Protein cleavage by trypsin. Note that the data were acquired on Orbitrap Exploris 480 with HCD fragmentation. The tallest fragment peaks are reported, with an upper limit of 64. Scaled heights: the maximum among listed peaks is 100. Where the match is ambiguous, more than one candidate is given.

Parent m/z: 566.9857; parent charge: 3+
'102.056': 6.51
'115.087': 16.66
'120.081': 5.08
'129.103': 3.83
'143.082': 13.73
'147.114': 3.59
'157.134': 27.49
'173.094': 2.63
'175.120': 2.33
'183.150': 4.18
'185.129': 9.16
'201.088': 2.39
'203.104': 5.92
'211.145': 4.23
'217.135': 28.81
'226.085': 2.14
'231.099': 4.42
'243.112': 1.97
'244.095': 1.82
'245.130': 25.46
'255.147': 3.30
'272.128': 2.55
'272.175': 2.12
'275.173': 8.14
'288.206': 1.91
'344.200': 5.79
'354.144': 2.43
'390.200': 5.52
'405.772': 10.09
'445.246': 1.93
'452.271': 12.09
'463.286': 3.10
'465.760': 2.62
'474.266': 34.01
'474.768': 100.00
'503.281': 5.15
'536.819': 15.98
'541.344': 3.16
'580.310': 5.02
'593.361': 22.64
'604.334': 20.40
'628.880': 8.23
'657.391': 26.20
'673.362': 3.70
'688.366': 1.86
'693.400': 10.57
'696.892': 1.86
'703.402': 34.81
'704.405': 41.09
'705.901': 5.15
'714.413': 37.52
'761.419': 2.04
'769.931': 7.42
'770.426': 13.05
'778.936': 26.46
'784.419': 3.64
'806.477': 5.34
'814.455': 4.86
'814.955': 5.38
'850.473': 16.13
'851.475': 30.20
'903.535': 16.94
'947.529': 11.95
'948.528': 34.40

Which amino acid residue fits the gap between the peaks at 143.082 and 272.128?
A difference of 129.046 is observed; it matches glutamate (E), residue mass 129.043.

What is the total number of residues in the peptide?
Residues: 16.

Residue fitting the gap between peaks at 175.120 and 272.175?
Spacing 97.055 -> proline (P), residue mass 97.053.

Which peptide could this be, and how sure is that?
AAENGALFDRLGIVPR, 99%

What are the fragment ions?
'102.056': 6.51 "immonium E"
'115.087': 16.66 "a2"
'120.081': 5.08 "immonium F"
'129.103': 3.83 "unassigned"
'143.082': 13.73 "b2"
'147.114': 3.59 "unassigned"
'157.134': 27.49 "unassigned"
'173.094': 2.63 "unassigned"
'175.120': 2.33 "y1"
'183.150': 4.18 "unassigned"
'185.129': 9.16 "unassigned"
'201.088': 2.39 "unassigned"
'203.104': 5.92 "unassigned"
'211.145': 4.23 "unassigned"
'217.135': 28.81 "unassigned"
'226.085': 2.14 "unassigned"
'231.099': 4.42 "unassigned"
'243.112': 1.97 "internal-NGA"
'244.095': 1.82 "unassigned"
'245.130': 25.46 "unassigned"
'255.147': 3.30 "y2-NH3"
'272.128': 2.55 "b3"
'272.175': 2.12 "y2"
'275.173': 8.14 "unassigned"
'288.206': 1.91 "unassigned"
'344.200': 5.79 "unassigned"
'354.144': 2.43 "unassigned"
'390.200': 5.52 "unassigned"
'405.772': 10.09 "y7++"
'445.246': 1.93 "unassigned"
'452.271': 12.09 "unassigned"
'463.286': 3.10 "y8++"
'465.760': 2.62 "unassigned"
'474.266': 34.01 "unassigned"
'474.768': 100.00 "unassigned"
'503.281': 5.15 "unassigned"
'536.819': 15.98 "y9++"
'541.344': 3.16 "y5"
'580.310': 5.02 "unassigned"
'593.361': 22.64 "y10++"
'604.334': 20.40 "unassigned"
'628.880': 8.23 "y11++"
'657.391': 26.20 "y12++"
'673.362': 3.70 "unassigned"
'688.366': 1.86 "unassigned"
'693.400': 10.57 "unassigned"
'696.892': 1.86 "unassigned"
'703.402': 34.81 "unassigned"
'704.405': 41.09 "unassigned"
'705.901': 5.15 "y13-NH3++"
'714.413': 37.52 "y13++"
'761.419': 2.04 "unassigned"
'769.931': 7.42 "y14-H2O++"
'770.426': 13.05 "y14-NH3++"
'778.936': 26.46 "y14++"
'784.419': 3.64 "unassigned"
'806.477': 5.34 "unassigned"
'814.455': 4.86 "y15++"
'814.955': 5.38 "y15++ iso1"
'850.473': 16.13 "unassigned"
'851.475': 30.20 "unassigned"
'903.535': 16.94 "unassigned"
'947.529': 11.95 "unassigned"
'948.528': 34.40 "unassigned"
Likely also present: ALPFVTIDGAK (2+), giving y1 147.114, b2 185.129, y3 275.173, y4 390.200, y6 604.334, y7 703.402, y8 850.473, y9 947.529